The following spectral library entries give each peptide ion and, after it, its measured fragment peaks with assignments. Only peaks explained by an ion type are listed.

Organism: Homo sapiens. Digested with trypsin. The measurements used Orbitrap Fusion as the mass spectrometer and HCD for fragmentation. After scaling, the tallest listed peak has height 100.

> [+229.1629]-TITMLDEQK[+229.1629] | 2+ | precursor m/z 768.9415
230.170	100	cleaved tag
303.222	14	a1
331.217	55	b1
376.275	41	y1
416.307	13	a2
444.302	41	b2
504.334	34	y2
545.350	37	b3
615.368	9	y3-H2O
633.376	66	y3
658.380	8	b4-H2O
676.391	36	b4
748.403	42	y4
759.936	34	precursor-H2O++
789.474	26	b5
861.487	32	y5
904.502	72	b6
992.528	31	y6
1033.541	31	b7
1093.576	63	y7
1161.603	21	b8
1206.659	38	y8
Confidence in the match: very strong, 99%

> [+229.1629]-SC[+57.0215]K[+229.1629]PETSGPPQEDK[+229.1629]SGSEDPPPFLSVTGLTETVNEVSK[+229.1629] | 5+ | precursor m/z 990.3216
230.170	7	cleaved tag
342.181	5	internal-PPF
376.275	15	y1
439.234	8	internal-PPPF
455.265	6	internal-PPFL
463.308	35	y2
552.318	6	internal-PPPFL
562.376	23	y3
653.347	12	b8++
691.420	13	y4
743.733	6	b14+++
805.462	44	y5
814.432	5	b11++
863.773	10	b18+++
902.117	100	b19+++
904.531	15	y6
934.468	30	b20+++
966.817	11	b21+++
1005.578	19	y7
1048.193	12	b23+++
1085.890	6	b24+++
1114.897	7	b25+++
1134.619	14	y8
1235.670	14	y9
1352.671	48	b19++
1405.775	5	y11
1506.817	4	y12
Confidence in the match: very strong, 99%

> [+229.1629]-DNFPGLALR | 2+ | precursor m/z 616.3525
175.119	100	y1
230.170	90	cleaved tag
345.197	26	b1
459.240	24	b2
578.315	23	a3
606.310	46	b3
626.398	32	y6
760.385	52	b5
773.469	18	y7
845.474	20	a6
873.469	42	b6
887.511	53	y8
944.504	56	b7
1057.594	18	b8
Confidence in the match: very strong, 99%

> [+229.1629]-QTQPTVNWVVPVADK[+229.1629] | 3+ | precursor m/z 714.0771
159.092	35	W immonium
169.134	12	internal-VP-CO
197.128	7	internal-VP
230.170	23	cleaved tag
376.275	36	y1
379.734	13	y5++
412.220	6	internal-PTVN
491.302	12	y2
562.340	29	y3
587.336	35	b3
661.408	12	y4
758.462	100	y5
785.436	11	b5
857.532	18	y6
884.507	20	b6
998.547	51	b7
1184.624	9	b8
1283.697	8	b9
1382.766	8	b10
Confidence in the match: very strong, 99%

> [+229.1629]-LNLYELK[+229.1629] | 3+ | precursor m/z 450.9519
102.055	7	E immonium
136.076	100	Y immonium
230.170	13	cleaved tag
245.184	2	y2++
265.118	3	internal-YE-CO
293.113	3	internal-YE
315.260	3	a1
343.254	11	b1
359.250	1	y1-NH3
376.276	74	y1
429.303	5	a2
457.297	86	b2
489.360	62	y2
542.387	37	a3
570.382	91	b3
600.393	15	y3-H2O
618.403	49	y3
705.451	5	a4
733.446	18	b4
781.468	4	y4
834.495	3	a5
862.489	13	b5
Confidence in the match: very strong, 98%

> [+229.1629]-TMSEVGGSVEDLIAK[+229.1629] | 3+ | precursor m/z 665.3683
230.170	21	cleaved tag
245.077	5	internal-ED
344.144	8	internal-VED
376.275	58	y1
447.312	100	y2
560.397	51	y3
673.481	12	y4
678.334	30	b4
777.402	34	b5
788.511	11	y5
834.421	14	b6
891.445	16	b7
917.549	15	y6
960.466	37	b8-H2O
978.478	32	b8
1077.543	6	b9
1321.615	34	b11
1434.705	6	b12
Confidence in the match: very strong, 99%